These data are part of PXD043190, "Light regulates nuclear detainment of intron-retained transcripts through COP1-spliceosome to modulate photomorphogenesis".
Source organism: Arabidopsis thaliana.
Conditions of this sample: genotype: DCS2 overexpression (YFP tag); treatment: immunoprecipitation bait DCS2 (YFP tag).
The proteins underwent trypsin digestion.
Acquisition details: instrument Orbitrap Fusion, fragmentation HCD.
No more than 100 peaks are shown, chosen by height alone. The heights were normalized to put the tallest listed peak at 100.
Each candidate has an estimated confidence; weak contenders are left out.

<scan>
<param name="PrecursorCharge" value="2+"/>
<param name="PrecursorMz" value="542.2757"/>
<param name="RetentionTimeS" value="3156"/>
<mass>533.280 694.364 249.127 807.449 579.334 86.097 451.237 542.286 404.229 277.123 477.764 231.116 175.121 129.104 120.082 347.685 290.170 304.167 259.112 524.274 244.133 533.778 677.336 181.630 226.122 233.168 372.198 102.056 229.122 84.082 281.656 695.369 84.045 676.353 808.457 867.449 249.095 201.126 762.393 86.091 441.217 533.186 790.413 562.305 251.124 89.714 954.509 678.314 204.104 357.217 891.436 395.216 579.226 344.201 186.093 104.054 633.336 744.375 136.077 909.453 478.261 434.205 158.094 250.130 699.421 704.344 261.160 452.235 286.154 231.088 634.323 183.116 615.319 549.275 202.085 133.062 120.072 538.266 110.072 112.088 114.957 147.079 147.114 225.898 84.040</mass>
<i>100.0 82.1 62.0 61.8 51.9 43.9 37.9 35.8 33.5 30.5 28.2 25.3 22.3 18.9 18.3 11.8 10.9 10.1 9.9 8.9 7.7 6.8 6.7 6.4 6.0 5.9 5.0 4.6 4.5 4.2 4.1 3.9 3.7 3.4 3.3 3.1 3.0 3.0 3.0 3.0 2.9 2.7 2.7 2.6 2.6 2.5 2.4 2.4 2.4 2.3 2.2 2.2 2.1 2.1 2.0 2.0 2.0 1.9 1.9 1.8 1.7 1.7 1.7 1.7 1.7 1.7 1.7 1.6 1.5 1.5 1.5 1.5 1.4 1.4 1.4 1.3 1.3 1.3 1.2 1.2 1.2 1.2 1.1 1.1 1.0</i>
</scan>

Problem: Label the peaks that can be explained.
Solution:
533.280 → p-18^2+
694.364 → y5
249.127 → a2
807.449 → y6
579.334 → y4
86.097 → Imm-L/I
451.237 → y3
542.286 → p^2+
404.229 → y6^2+
277.123 → b2
477.764 → y7^2+
175.121 → y1
120.082 → Imm-F
347.685 → y5^2+
290.170 → y4^2+
304.167 → y2
259.112 → b2-18
244.133 → int(DK)
533.778 → p-18^2+ M+1
677.336 → y5-17
372.198 → b3-18
102.056 → a1
229.122 → int(LD)
84.082 → Imm-K-17
281.656 → y4-17^2+
695.369 → y5 M+1
84.045 → Imm-E-18
676.353 → y5-18
808.457 → y6 M+1
201.126 → int(LD-28)
762.393 → b6-18
562.305 → y4-17
357.217 → int(LDK)
891.436 → b7-18
633.336 → b5
909.453 → b7
478.261 → y7^2+ M+1
158.094 → y1-17
250.130 → a2 M+1
286.154 → y2-18
615.319 → b5-18
112.088 → Imm-R-17

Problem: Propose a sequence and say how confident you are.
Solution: EFLDKFER, probability 99%

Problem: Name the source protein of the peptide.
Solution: V-type proton ATPase subunit B2 (VHA-B2, Q9SZN1), residues 430 to 437; it is shared, with other genes numbering 8.